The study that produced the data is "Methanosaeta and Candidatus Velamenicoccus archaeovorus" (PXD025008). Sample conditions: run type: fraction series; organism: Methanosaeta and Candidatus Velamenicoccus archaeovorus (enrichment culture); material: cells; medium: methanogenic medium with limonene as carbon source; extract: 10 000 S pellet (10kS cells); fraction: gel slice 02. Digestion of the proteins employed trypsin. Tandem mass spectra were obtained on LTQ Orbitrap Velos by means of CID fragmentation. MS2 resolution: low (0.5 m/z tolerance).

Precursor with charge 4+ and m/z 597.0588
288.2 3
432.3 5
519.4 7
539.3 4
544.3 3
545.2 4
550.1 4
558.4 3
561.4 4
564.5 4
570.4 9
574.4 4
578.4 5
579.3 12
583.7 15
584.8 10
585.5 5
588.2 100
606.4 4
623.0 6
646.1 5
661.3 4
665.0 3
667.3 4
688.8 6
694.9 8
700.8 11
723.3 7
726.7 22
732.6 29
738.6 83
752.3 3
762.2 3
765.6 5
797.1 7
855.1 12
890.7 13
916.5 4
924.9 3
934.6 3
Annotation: 432.3 (y(4)), 519.4 (y(5)), 606.4 (y(6)), 723.3 (y(14)^2+), 797.1 (y(15)^2+), 700.8 (y(20)^3+), 738.6 (y(21)^3+), 855.1 (b(16)^2+), 570.4 (b(16)^3+), 890.7 (b(17)^2+), 694.9 (y(20)-H2O^3+), 588.2 (b(17)-H2O^3+ or y(6)-H2O)
Candidates, best first: {"TALTGHLVFSTLHTNDASSGVTR": "high, 99%"}
Chemical formula: C102H165N31O35
Mass error: -1.0 ppm
Explained intensity: 59%
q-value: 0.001
Observed mass: 2384.206 Da
Residues whose order the peaks leave open: T1-A2, T4-V8, S10-D16, G20-R23